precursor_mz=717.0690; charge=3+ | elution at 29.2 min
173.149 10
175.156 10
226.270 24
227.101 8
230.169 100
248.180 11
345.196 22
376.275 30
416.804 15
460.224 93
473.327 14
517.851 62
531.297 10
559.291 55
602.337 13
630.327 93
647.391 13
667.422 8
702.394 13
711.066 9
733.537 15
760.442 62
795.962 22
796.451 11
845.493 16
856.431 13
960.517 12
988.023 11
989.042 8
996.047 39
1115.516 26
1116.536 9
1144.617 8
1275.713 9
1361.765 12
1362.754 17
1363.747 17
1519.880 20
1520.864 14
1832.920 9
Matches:
1. (tmt)-DDVAPESGDTTVK(tmt)K(tmt) | firm
Modified residues: a TMT 6/10/11-plex tag on the N-terminus, a TMT 6/10/11-plex tag on K13 and a TMT 6/10/11-plex tag on K14
Elemental formula: C84[13C]12H160N19[15N]3O32
Precursor mass error: -1.4 ppm
Explained intensity: 72%
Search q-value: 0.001
Source protein: Ribosomal L1 domain-containing protein 1 (RSL1D1, O76021)
Location: 319-332
Organism: Homo sapiens
Observed mass: 2148.185 Da
Order taken from the database: P5-E6, S7-D9
Annotated peaks: int. PE = 227.10, whole tag = 230.17, b(1) = 345.20, y(1) = 376.28, y(3) 2+ = 416.80, b(2) = 460.22, y(5) 2+ = 517.85, a(3) = 531.30, b(3) = 559.29, a(4) = 602.34, b(4) = 630.33, y(8) 2+ = 647.39, prec-H2O 3+ = 711.07, y(2) = 733.54, y(10) 2+ = 760.44, y(11) 2+ = 795.96, y(12) 2+ = 845.49, b(6) = 856.43, b(9) = 1115.52, y(10) = 1519.88

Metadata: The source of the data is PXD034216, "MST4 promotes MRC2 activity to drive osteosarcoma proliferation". Taxonomy: Homo sapiens. Experimental condition: strain: SaOS-2; material: osteosarcoma cells; tmt mix: MST4 overexpression and empty vector control, three replicates each. The proteins had been digested by trypsin. Instrument and fragmentation method: Orbitrap Fusion, HCD.